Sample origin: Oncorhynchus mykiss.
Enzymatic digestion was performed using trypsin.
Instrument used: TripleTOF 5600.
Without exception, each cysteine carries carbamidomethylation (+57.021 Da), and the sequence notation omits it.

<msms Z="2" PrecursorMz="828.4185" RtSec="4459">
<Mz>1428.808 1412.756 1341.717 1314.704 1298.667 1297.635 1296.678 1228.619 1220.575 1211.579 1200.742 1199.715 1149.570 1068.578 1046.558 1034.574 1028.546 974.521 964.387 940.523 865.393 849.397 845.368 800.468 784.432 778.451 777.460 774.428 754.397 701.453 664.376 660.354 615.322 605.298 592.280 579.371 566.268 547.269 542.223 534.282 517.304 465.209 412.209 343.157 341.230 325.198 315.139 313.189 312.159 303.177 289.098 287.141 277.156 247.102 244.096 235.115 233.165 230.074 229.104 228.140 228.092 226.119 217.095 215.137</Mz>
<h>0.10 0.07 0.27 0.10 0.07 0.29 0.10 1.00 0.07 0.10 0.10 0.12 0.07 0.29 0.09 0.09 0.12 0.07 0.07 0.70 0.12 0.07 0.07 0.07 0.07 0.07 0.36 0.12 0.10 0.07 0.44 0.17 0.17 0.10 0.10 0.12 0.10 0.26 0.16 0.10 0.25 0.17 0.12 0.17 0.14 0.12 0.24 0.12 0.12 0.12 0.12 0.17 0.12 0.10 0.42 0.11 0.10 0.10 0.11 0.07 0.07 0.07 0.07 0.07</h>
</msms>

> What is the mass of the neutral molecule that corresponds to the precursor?
The neutral mass is 1654.822 Da, from (m/z − 1.00728) × 2.

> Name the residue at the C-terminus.
It is arginine (R).

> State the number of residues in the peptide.
15 residues in total.

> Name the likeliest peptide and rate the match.
AGDALCQYLFTLAGR [99%]

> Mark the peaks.
303.177 is y3; 517.304 is y5; 664.376 is y6; 777.460 is y7; 940.523 is y8; 1068.578 is y9; 1228.619 is y10; 1341.717 is y11; 1412.756 is y12; 244.096 is b3; 1211.579 is y10-NH3; 215.137 is TL internal; 277.156 is YL internal; 289.098 is CQ internal

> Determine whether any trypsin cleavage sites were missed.
The peptide contains none.

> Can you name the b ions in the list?
b3.